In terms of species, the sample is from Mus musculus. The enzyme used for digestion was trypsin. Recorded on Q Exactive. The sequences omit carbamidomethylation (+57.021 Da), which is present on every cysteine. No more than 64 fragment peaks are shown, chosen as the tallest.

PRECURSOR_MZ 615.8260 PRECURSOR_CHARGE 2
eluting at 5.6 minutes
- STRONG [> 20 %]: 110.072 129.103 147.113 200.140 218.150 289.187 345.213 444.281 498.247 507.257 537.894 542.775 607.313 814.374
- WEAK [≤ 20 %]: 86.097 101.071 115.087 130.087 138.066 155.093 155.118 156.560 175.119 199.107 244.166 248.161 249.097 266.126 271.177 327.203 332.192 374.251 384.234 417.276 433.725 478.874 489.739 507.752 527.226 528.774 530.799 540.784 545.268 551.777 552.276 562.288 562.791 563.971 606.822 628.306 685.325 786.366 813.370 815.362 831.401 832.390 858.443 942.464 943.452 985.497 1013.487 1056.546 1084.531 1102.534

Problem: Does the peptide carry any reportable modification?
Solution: No, none.

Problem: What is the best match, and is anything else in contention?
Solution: NLREDGEKAAK - secure

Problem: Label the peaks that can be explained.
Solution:
* 86.097 = Imm-L/I
* 129.103 = y1-H2O
* 130.087 = y1-NH3
* 147.113 = y1
* 200.140 = a2
* 218.150 = y2
* 271.177 = y3-H2O
* 289.187 = y3
* 384.234 = b3
* 417.276 = y4
* 498.247 = b9-H2O++
* 507.257 = b9++
* 542.775 = b10++
* 606.822 = prec-H2O++
* 607.313 = prec-NH3++
* 628.306 = b5
* 685.325 = b6
* 814.374 = b7
* 942.464 = b8
* 985.497 = y9-H2O
* 1013.487 = b9
* 1056.546 = a10
* 1084.531 = b10

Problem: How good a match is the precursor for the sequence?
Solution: Taking 615.8255 as the calculated m/z, the error equals +0.8 ppm.

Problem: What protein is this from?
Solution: Guanine nucleotide-binding protein G(i) subunit alpha-3 (Gnai3, Q9DC51), residues 22 to 32.

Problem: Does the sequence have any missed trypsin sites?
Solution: 2 found, after R3 and K8.